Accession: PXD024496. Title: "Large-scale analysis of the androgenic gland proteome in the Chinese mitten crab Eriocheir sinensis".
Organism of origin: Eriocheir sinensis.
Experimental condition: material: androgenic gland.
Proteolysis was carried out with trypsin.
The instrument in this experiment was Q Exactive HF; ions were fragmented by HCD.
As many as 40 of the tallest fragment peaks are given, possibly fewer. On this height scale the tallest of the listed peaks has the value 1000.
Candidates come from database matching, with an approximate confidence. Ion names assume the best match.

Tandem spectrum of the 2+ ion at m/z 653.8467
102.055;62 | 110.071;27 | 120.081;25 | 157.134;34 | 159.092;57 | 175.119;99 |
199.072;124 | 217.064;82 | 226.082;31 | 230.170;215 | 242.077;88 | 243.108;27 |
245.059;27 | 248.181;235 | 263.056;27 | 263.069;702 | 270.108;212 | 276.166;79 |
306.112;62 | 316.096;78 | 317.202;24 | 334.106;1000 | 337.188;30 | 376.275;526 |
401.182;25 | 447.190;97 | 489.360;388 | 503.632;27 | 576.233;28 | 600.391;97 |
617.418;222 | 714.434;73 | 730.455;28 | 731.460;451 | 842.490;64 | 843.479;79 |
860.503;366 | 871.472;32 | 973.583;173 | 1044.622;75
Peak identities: 376.275 = y1 +K[TMT6plex], 489.360 = y2 +L, 617.418 = y3 +Q, 731.460 = y4 +N, 860.503 = y5 +E, 973.583 = y6 +L, 1044.622 = y7 +A, 263.069 = b2 +M[Oxidation]D, 334.106 = b3 +A, 447.190 = b4 +L, 576.233 = b5 +E, 600.391 = y3-NH3, 714.434 = y4-NH3, 842.490 = y5-H2O, 843.479 = y5-NH3, 199.072 = b2-CH4SO, 245.059 = b2-H2O, 270.108 = b3-CH4SO, 316.096 = b3-H2O, 306.112 = a3, 243.108 = NQ internal, 102.055 = imm E, 230.170 = cleaved tag
Possible identities:
#1 M[Oxidation]DALENQLK[TMT6plex]	0.99
Molecular formula: C52[13C]4H96N13[15N]O19S
Precursor mass error: -1.0 ppm
Explained intensity: 84%
Bond coverage: 7 of 8
Neutral mass: 1305.679 Da
Residues the ladder does not order: M1-D2